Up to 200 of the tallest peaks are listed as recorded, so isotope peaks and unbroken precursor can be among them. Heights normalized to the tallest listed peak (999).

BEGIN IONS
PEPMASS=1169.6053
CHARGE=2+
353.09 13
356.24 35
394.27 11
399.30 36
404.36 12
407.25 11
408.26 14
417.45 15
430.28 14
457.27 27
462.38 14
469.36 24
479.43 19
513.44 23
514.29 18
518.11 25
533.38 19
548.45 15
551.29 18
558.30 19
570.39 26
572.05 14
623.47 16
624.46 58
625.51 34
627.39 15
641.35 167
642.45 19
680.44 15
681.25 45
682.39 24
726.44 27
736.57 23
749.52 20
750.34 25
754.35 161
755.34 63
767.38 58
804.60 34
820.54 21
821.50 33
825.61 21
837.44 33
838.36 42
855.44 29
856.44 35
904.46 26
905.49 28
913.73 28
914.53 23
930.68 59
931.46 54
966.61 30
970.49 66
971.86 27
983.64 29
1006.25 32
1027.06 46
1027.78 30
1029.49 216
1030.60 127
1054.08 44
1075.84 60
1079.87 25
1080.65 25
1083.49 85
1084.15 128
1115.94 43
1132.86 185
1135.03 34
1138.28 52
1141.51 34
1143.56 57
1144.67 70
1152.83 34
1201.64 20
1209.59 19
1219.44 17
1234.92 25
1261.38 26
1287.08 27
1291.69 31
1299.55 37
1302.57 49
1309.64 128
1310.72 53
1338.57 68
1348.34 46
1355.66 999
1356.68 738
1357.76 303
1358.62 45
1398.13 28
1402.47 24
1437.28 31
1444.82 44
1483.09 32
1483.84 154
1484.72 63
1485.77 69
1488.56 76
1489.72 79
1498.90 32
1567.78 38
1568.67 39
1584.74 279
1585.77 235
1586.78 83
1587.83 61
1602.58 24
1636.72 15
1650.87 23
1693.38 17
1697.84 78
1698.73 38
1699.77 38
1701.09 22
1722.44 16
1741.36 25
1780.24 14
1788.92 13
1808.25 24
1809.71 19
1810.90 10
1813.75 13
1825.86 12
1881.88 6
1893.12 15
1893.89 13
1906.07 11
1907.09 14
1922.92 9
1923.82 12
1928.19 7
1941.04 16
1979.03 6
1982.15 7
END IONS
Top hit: (+57.02)-DILNQITKPNDVYSFSLASR
ID confidence: 60%
Other possibilities: D(+57.02)ILNQITKPNDVYSFSLASR - 25%
Protein's organism: Gallus gallus
Precursor neutral mass: 2337.196 Da
Assignments, taking the likeliest candidate:
mz,ion
767.38,y7
1029.49,y9
1144.67,y10
1355.66,y12
1483.84,y13
1584.74,y14
1697.84,y15
970.49,y17(2+)
1027.06,y18(2+)
1083.49,y19(2+)
399.30,b3
641.35,b5
754.35,b6
855.44,b7
983.64,b8
1309.64,b11
750.34,y7-NH3
1338.57,y12-NH3
1567.78,y14-NH3
837.44,b7-H2O
838.36,b7-NH3
966.61,b8-NH3
1291.69,b11-H2O
726.44,a6
642.45,b5 13C
755.34,b6 13C
1030.60,y9 13C
1310.72,b11 13C
1356.68,y12 13C
1484.72,y13 13C
1568.67,y14-NH3 13C
1585.77,y14 13C
1698.73,y15 13C

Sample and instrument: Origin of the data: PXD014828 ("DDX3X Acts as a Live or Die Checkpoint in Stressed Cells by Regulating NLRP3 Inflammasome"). The sample analysed here came from Mus musculus. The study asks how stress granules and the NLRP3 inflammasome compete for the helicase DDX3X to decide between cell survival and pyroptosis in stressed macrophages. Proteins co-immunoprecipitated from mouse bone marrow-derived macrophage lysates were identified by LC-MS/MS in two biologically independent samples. The sample: material: bone marrow-derived macrophages; extract: antibody immunoprecipitate, in-gel trypsin/LysC digest. Proteins were proteolysed with trypsin. The instrument in this experiment was Q Exactive. Fragment m/z values are accurate only to about 0.5.